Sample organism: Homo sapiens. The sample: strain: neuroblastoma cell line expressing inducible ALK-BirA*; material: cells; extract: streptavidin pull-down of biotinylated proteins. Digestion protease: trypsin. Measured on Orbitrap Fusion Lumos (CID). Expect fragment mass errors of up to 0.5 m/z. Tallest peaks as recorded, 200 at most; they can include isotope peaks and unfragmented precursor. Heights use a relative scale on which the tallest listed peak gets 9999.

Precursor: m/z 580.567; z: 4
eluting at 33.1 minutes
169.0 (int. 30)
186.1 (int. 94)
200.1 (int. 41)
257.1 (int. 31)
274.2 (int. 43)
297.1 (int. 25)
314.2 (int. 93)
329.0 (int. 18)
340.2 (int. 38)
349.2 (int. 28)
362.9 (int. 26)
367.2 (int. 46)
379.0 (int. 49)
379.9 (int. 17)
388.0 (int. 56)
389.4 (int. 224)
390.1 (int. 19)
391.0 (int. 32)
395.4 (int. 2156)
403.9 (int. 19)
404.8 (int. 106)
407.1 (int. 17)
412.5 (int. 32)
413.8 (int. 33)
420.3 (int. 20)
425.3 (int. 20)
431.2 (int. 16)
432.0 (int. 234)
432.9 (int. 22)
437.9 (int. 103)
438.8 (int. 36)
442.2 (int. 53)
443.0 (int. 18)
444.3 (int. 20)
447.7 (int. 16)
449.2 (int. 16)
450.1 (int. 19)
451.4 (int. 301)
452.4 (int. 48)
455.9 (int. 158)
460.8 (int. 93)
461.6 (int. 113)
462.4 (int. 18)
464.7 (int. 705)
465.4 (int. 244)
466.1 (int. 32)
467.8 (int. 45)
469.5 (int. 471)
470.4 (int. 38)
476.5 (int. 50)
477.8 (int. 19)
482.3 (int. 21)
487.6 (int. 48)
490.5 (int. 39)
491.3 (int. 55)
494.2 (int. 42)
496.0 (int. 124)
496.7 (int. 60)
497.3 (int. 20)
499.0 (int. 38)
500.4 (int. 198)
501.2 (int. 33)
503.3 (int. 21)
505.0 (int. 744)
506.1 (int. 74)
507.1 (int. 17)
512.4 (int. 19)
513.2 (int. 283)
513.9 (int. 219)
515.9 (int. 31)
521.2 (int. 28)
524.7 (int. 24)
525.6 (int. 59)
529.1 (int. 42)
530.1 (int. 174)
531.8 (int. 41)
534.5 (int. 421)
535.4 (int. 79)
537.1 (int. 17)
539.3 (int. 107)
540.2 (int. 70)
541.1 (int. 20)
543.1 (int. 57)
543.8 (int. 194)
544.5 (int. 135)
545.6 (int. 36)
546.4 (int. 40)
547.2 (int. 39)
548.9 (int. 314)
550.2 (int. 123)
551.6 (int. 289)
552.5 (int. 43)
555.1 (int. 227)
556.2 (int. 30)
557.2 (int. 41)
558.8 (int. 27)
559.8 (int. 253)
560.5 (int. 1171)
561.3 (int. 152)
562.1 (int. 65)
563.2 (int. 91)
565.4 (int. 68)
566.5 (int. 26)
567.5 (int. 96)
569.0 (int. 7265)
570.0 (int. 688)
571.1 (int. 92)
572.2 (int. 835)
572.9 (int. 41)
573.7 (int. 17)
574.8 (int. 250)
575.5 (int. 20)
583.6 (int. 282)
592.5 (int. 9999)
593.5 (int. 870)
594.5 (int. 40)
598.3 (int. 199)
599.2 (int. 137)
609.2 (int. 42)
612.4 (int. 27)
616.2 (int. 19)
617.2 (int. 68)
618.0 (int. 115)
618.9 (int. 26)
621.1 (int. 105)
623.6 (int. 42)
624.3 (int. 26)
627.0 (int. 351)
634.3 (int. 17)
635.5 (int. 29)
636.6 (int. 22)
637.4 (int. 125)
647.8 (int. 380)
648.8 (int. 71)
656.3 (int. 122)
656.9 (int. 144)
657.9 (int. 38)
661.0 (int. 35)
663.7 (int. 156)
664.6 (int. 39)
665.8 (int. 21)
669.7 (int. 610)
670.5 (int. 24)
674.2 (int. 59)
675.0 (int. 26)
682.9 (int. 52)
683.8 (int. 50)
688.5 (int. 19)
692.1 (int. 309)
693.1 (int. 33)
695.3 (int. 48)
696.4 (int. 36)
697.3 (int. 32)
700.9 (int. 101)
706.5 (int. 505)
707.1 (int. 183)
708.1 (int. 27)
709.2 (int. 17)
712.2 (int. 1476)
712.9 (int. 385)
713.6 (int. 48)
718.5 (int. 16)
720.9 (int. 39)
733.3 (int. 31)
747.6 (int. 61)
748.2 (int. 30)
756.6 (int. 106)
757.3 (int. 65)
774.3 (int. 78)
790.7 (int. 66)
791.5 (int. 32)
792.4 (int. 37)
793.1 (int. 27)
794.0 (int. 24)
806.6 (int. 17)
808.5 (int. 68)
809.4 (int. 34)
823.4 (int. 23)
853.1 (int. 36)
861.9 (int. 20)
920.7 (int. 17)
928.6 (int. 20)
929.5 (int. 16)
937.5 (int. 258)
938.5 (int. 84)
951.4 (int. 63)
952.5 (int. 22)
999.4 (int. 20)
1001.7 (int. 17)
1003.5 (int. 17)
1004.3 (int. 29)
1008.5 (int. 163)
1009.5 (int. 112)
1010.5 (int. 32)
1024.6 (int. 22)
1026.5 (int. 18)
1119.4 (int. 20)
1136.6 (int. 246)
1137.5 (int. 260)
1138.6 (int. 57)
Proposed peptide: GQQQRPLEAQPSAPGHSVK[TMTpro], 0.99
PTMs: a TMTpro tag on K19
Formula: C93[13C]7H164N30[15N]2O31
Share of listed intensity explained: 58%
Backbone bonds with an ion: 7 of 18
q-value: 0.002
Protein's organism: Homo sapiens
Measured neutral mass: 2318.239 Da
Fragment annotation:
395.4: y9+++
451.4: y1
452.4: y1 isotope
464.7: y6++
469.5: b8++
559.8: b10-H2O++
569.0: b10++
574.8: y14+++
592.5: y9++
627.0: y15+++
692.1: y11++
712.2: y17+++
937.5: b8
938.5: b8 isotope
1136.6: b10